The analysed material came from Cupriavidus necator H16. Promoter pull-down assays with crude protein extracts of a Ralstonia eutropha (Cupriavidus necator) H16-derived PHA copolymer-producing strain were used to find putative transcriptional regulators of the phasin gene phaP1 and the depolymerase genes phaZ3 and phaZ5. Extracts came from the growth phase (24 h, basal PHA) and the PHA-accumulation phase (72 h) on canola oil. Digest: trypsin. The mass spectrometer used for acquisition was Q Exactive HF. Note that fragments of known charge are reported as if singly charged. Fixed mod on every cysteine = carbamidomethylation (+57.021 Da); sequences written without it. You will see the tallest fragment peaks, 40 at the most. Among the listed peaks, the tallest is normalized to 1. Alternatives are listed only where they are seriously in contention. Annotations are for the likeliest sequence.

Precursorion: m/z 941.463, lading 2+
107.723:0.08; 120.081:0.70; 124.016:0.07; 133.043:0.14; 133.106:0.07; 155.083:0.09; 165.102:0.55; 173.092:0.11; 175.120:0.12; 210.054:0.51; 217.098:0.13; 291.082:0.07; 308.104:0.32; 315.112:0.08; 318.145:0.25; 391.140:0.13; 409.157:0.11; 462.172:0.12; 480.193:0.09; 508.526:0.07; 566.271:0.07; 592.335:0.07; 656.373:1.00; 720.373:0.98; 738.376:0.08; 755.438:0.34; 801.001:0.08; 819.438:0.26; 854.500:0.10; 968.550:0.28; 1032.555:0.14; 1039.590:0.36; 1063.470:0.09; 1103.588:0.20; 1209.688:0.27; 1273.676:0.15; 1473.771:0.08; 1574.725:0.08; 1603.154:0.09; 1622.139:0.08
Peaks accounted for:
y1 175.120
y6 720.373
y7 819.438
y9 1032.555
y10 1103.588
y12 1273.676
y14 1473.771
b2 308.104
b3 409.157
b4 480.193
b10 1063.470
y6-64 656.373
y7-64 755.438
y9-64 968.550
y10-64 1039.590
y12-64 1209.688
b3-18 391.140
b4-18 462.172
internal TA-18 155.083
internal TA 173.092
imm(F) 120.081
imm(C(cam)) 133.043
Likeliest peptide: FCTAEGLANVVPLSTM(+15.99)R [near certain]
Theoretical neutral mass: 1880.9125 Da; Explained intensity: 71%; Backbone bonds with an ion: 9 of 16; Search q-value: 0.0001; Protein match: Thiol peroxidase (tpx, Q0K6X1); Taxon: Cupriavidus necator; Observed mass: 1880.911 Da